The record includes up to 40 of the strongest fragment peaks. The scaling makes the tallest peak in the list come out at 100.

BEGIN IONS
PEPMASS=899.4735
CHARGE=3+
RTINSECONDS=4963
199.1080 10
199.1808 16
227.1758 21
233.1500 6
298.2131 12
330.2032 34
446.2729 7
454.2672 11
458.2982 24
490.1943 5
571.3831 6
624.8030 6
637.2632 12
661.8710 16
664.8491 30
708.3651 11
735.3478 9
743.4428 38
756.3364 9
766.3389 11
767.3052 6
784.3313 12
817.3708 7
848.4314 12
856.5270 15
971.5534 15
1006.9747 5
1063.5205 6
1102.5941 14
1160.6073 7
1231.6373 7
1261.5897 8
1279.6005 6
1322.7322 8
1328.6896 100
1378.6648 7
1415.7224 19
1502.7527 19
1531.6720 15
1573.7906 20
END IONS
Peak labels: y2 (233.1500) | y3 (330.2032) | y4 (458.2982) | y5 (571.3831) | b6 (735.3478) | b7 (848.4314) | b9 (1063.5205) | b11 (1279.6005) | b12 (1378.6648) | b17 2+ (1006.9747) | b11-H2O (1261.5897)
Leading candidate: IASHYYITNDTVQTYNQLLKPTL
Confidence in the match: very likely, 90%
PTMs: none
Mass error: +4.8 ppm
Matched intensity: 21%
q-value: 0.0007
Termini: one end was not made by the enzyme

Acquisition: The biological source of the sample is Cricetulus griseus. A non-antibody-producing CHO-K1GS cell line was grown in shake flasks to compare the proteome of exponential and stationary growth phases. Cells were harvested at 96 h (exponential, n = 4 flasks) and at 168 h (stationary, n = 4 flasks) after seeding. The sample: strain: CHO-K1GS (non-antibody producing); material: cell pellet; medium: CD FortiCHO with 4 mM L-glutamine; treatment: cycloheximide before harvest; dose: 100 µg/ml for 5 min; time: 96 h (exponential phase). The protease used was trypsin. Instrument and fragmentation method: Orbitrap Eclipse, HCD.